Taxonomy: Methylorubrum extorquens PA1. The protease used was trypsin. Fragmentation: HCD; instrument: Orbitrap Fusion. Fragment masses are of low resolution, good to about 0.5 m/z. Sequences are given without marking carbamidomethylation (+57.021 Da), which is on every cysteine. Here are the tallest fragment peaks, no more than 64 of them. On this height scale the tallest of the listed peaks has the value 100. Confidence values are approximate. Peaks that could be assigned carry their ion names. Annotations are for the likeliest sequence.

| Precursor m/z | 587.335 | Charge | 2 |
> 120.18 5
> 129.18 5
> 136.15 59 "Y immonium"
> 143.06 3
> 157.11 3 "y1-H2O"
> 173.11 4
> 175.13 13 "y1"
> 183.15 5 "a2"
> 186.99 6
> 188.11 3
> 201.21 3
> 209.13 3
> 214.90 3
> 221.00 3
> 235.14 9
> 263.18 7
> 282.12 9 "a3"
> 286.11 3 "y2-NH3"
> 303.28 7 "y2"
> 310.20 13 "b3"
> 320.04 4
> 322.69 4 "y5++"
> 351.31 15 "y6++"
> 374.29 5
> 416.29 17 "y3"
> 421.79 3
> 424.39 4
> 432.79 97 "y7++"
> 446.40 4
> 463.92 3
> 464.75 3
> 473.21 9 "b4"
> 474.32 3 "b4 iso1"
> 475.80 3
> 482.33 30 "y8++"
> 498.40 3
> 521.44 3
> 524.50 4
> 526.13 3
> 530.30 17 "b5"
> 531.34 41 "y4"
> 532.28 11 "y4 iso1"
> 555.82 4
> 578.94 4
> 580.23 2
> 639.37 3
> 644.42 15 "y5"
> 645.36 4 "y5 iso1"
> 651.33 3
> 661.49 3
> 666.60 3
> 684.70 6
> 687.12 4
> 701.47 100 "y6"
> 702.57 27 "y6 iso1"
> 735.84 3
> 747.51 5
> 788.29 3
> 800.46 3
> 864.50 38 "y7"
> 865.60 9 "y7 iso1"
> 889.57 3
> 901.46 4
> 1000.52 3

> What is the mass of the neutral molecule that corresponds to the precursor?
(m/z − 1.00728) × 2 = 1172.655 Da.

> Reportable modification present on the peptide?
Yes. Modification list: cyclisation to pyroglutamate on the N-terminus.

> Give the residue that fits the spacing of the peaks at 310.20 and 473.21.
The peaks are 163.01 apart, matching tyrosine (Y) with residue mass 163.06.

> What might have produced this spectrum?
[Gln->pyro-Glu]-QVVYGIDIKR [0.99]

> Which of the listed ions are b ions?
b3, b4 and b5.